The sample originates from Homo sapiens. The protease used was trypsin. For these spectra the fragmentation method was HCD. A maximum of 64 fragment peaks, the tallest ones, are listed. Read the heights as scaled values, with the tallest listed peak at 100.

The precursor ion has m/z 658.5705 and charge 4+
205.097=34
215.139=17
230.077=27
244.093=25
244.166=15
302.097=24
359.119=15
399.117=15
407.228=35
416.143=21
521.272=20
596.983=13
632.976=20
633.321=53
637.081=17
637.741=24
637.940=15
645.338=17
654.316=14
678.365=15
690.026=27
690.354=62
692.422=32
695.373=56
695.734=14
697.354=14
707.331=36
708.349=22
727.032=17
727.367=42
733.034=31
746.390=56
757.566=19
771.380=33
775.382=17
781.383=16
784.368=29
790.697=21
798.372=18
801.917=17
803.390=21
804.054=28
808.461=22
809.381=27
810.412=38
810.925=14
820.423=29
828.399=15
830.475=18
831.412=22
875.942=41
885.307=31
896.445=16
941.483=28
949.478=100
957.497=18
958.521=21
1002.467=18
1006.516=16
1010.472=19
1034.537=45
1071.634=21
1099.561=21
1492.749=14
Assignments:
407.228 y3+ +PYK
521.272 y4+ +N
707.331 y6+ +GE
820.423 y7+ +I
957.497 y8+ +H
746.390 y12++
810.412 y13++ +Q
875.942 y14++ +M
949.478 y15++ +F
633.321 y15+++
1034.537 y17++ +GI
690.026 y17+++
733.034 y18+++ +E
771.380 y19+++ +D
809.381 y20+++ +N
205.097 b2+ +GF
803.390 y7-NH3+
801.917 y13-NH3++
828.399 b14-H2O++
230.077 int(ND)
244.093 int(EN)
302.097 int(DEG)
359.119 int(NDE)
416.143 int(NDEG)
690.354 y17+++ isotope
Top hit: GFNDEGIFMQHQRIHIGENPYK as its M+1 isotope
Probability: 90%
Formula: C117H172N34O34S; Backbone bonds with an ion: 13 of 21; From protein: Zinc finger protein 629 (ZNF629, Q9UEG4); Measured neutral mass: 2630.253 Da (M+1 peak); Order not fixed by the main ion series: G1-F2, G6-I7, H11-I14, G17-E18, P20-K22